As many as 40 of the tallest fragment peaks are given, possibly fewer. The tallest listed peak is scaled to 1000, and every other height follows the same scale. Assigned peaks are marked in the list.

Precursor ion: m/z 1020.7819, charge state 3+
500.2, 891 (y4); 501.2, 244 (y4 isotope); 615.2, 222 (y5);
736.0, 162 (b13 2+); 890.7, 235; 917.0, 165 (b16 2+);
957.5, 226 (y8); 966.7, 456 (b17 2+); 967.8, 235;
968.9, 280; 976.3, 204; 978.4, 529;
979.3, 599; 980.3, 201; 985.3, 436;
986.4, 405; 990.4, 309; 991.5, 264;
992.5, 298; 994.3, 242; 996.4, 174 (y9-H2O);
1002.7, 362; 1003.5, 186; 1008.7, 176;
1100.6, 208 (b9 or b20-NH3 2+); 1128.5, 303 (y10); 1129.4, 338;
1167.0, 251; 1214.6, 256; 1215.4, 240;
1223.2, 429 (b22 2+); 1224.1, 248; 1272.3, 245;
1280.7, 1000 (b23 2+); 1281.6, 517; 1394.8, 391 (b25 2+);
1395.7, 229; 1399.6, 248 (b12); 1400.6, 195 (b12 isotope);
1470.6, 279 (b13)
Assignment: THPDLMQNYDALASC[Carbamidomethyl]DVNGNDLDPMPR at M+1, probability 0.80; THPDLMQNYDALASC[Carbamidomethyl]DVN[Deamidated]GNDLDPMPR, probability 0.10
Either deamidation, or the instrument picked a heavier isotope.
Source protein: Proprotein convertase subtilisin/kexin type 5 (Pcsk5, Q04592)
Residues: 179-205

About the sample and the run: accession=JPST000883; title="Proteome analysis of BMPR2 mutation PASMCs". The biological source of the sample is Mus musculus. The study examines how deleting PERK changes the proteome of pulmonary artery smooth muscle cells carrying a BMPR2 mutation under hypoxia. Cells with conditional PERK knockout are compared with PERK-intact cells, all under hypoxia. Recorded for this sample: material: pulmonary artery smooth muscle cells; genotype: BMPR2 mutant, PERK conditional knockout; treatment: hypoxia. The sample was digested using trypsin. Tandem mass spectra were obtained on Orbitrap Fusion ETD. Fragment masses are of low resolution, good to about 0.5 m/z.